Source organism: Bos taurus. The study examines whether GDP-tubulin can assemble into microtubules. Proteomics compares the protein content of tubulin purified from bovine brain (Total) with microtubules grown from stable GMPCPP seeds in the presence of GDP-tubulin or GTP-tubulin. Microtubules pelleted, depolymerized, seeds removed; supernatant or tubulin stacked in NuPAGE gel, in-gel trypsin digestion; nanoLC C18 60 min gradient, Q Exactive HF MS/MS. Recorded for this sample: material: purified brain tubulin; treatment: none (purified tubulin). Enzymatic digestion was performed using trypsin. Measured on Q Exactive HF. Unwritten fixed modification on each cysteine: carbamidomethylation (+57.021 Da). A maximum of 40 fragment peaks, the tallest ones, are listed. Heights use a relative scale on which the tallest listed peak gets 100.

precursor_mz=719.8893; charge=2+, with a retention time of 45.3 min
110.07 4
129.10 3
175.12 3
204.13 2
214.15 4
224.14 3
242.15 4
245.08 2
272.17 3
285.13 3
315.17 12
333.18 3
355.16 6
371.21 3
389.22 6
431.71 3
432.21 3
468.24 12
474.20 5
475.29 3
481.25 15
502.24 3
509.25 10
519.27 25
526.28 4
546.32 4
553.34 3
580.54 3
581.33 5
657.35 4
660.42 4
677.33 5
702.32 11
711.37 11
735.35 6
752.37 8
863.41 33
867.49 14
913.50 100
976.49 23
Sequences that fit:
1. QLFHPEQLIT(+27.99)GK (confidence 85%)
Mods: formylation on T10; Theoretical neutral mass: 1437.7616 Da; Share of listed intensity explained: 70%; Measured neutral mass: 1437.764 Da
Peak annotations: H immonium = 110.07, y1-H2O = 129.10, y2 = 204.13, a2 = 214.15, b2-H2O = 224.14, b2 = 242.15, int(FH) = 285.13, y3-H2O = 315.17, y3 = 333.18, int(PEQ) = 355.16, b3-H2O = 371.21, b3 = 389.22, b7-H2O++ = 431.71, int(PEQL) = 468.24, b4-NH3 = 509.25, b4 = 526.28, int(PEQLI) = 581.33, parent-NH3++ = 711.37, b6-NH3 = 735.35, b6 = 752.37, b7-NH3 = 863.41, y8 = 913.50, b8-NH3 = 976.49